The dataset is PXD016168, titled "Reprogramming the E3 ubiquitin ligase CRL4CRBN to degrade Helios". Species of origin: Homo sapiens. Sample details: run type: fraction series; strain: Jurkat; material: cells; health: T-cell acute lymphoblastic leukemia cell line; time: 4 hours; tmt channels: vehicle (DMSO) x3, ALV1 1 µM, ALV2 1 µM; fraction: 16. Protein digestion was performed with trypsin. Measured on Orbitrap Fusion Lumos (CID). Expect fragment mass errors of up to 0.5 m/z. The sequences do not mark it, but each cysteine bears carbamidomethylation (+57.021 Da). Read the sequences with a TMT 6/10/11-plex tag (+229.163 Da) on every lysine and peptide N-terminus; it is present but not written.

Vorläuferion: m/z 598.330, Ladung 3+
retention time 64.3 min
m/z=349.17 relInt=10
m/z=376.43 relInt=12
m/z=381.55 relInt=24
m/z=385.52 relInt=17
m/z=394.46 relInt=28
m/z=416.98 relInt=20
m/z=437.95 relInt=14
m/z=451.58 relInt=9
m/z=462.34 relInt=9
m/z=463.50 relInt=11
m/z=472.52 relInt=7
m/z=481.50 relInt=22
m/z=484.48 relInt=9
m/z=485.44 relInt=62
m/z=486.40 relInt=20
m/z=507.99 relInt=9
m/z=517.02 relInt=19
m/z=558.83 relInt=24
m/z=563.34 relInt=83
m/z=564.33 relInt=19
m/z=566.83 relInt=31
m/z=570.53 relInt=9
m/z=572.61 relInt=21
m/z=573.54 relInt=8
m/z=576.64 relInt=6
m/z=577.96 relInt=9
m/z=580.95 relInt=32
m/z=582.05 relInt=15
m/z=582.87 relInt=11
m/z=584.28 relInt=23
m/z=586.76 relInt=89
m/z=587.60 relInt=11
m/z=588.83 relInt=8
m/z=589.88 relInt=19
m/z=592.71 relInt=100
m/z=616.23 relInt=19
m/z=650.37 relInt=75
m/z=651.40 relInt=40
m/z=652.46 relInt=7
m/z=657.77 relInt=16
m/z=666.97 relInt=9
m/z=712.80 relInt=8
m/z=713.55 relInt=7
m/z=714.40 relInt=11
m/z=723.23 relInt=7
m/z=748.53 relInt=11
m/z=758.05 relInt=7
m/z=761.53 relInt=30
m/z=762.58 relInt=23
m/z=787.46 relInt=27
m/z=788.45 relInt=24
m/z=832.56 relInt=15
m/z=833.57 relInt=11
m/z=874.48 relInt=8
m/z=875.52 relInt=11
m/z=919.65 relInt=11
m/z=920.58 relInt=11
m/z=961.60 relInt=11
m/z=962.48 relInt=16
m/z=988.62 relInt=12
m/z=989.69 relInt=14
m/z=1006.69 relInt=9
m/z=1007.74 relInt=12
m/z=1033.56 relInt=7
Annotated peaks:
592.71	parent-18^3
563.34	y5
650.37	y6
485.44	b3
651.40	y6+i
761.53	b5
394.46	y7^2
787.46	y7
481.50	y9^2
572.61	b9^2
486.40	b3+i
517.02	y10^2
564.33	y5+i
832.56	b6
437.95	y8^2
988.62	b8-18
961.60	y9
919.65	b7
349.17	y3
1006.69	b8
462.34	y4
874.48	y8
723.23	b12^2
472.52	y9-18^2
Proposed sequence: AALLYASSHSTLSSR
Confidence in the match: secure, 99%
Competing matches: -
Formula: C75[13C]4H130N21[15N]O25
Matched intensity: 51%
Cleavages seen: 9 of 14
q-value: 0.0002
Protein: G patch domain-containing protein 1 (GPATCH1, Q9BRR8)